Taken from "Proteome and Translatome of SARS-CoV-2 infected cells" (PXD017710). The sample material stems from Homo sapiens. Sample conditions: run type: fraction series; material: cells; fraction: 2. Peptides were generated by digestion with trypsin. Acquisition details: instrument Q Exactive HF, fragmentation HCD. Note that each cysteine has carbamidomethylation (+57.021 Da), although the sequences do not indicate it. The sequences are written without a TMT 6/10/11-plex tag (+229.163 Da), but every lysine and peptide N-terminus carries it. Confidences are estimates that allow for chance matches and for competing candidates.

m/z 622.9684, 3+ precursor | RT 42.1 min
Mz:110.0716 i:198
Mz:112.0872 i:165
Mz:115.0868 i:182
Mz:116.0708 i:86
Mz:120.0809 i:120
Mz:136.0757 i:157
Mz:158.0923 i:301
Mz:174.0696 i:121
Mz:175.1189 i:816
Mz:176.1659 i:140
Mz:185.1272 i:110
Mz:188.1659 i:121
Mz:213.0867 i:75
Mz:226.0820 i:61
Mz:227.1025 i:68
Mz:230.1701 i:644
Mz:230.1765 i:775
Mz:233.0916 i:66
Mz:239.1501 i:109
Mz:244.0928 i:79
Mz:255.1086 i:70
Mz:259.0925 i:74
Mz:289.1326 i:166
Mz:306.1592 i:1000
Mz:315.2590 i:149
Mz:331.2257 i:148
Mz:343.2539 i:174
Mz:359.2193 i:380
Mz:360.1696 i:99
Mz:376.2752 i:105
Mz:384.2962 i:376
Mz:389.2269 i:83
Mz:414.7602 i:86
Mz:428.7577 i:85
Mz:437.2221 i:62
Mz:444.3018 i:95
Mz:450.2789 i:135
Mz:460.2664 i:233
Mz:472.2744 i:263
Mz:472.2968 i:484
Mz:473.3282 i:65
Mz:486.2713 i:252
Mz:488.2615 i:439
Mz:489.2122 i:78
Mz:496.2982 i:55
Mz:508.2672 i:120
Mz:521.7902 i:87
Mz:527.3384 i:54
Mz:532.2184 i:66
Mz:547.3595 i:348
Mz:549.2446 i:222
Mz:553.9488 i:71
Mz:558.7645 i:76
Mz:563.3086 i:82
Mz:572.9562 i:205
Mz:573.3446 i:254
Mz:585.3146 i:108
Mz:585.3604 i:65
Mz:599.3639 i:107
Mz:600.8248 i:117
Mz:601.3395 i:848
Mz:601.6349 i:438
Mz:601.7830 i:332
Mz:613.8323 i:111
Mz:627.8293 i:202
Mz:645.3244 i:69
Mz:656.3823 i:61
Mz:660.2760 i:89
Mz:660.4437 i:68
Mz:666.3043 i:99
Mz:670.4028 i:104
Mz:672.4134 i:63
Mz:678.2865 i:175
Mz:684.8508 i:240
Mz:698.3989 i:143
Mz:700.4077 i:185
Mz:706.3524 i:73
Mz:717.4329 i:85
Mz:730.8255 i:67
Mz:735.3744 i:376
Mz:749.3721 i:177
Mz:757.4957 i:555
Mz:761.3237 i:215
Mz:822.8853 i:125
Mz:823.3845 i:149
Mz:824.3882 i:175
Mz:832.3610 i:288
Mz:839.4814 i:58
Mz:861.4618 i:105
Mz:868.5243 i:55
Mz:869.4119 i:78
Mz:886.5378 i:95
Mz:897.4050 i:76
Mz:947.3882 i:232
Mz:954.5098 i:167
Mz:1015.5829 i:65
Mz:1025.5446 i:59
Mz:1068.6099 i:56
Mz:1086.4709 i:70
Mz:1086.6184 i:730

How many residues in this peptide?
It contains 13 residues.

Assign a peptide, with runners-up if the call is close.
IEEVRDAM(+15.99)ENEMR (99%)

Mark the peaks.
y2 306.1592
b3 601.3395
y1 175.1189
intact tag 230.1701
b2 472.2968
p-CH4SO 3+ 601.6349
y1-NH3 158.0923
y7-CH4SO 832.3610
a3 573.3446
b6 2+ 486.2713
y8-CH4SO 947.3882
y4 549.2446
y6-CH4SO 761.3237
b4 700.4077
y5 678.2865
b1 343.2539
b6-NH3 954.5098
y2-NH3 289.1326
immonium R-NH3 112.0872
a1 315.2590
a2 444.3018
y5-H2O 660.2760
b7 2+ 521.7902
b5 2+ 428.7577
y4-NH3 532.2184
a4 672.4134
b7-NH3 1025.5446
b5-NH3 839.4814

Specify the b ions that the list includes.
b1, b2, b3, b4, b5, b6 and b7.

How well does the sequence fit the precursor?
The deviation from the calculated m/z of 622.9678 is +1.0 ppm.

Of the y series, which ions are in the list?
y1, y2, y4 and y5.

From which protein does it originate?
MICOS complex subunit MIC60 (IMMT, Q16891), residues 468 to 480.